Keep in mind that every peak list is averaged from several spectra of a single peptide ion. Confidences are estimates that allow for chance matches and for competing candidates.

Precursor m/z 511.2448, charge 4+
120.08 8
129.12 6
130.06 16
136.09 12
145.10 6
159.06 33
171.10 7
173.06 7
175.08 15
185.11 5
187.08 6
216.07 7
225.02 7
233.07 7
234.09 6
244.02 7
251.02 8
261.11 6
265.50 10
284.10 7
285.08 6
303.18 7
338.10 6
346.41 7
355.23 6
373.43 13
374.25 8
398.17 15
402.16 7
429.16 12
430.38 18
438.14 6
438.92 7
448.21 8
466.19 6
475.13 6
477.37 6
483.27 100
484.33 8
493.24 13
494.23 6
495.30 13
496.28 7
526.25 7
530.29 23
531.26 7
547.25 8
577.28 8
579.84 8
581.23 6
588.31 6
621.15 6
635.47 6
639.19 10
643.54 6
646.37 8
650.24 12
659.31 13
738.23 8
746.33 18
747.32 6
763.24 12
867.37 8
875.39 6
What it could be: {"DGESHLVEWNESEGAVKR": "99%"}
Elemental formula: C86H132N26O32 | Calculated monoisotopic mass: 2040.9501 Da | Matched intensity: 31% | Bond coverage: 13 of 17 | Residues the ladder does not order: D1-G2, E3-H5, G14-A15
Ion assignments:
120.08 8 ?
129.12 6 ?
130.06 16 ?
136.09 12 ?
145.10 6 ?
159.06 33 imm(W)
171.10 7 ?
173.06 7 b2
175.08 15 y1
185.11 5 ?
187.08 6 ?
216.07 7 ?
225.02 7 ?
233.07 7 ?
234.09 6 ?
244.02 7 ?
251.02 8 ?
261.11 6 ?
265.50 10 ?
284.10 7 b3-H2O
285.08 6 ?
303.18 7 y2
338.10 6 ?
346.41 7 ?
355.23 6 ?
373.43 13 ?
374.25 8 ?
398.17 15 ?
402.16 7 y3
429.16 12 ?
430.38 18 ?
438.14 6 ?
438.92 7 ?
448.21 8 ?
466.19 6 ?
475.13 6 ?
477.37 6 ?
483.27 100 ?
484.33 8 ?
493.24 13 ?
494.23 6 ?
495.30 13 y9²⁺
496.28 7 ?
526.25 7 b5
530.29 23 y5
531.26 7 y5 isotope
547.25 8 ?
577.28 8 ?
579.84 8 ?
581.23 6 ?
588.31 6 y10²⁺
621.15 6 b6-H2O
635.47 6 ?
639.19 10 b6
643.54 6 ?
646.37 8 ?
650.24 12 ?
659.31 13 y6
738.23 8 b7
746.33 18 y7
747.32 6 y7 isotope
763.24 12 ?
867.37 8 b8
875.39 6 y8

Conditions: The sample was sourced from Zea mays. The technique used to fragment the peptides was HCD. Low-resolution MS/MS; allow 0.5 m/z on fragment masses.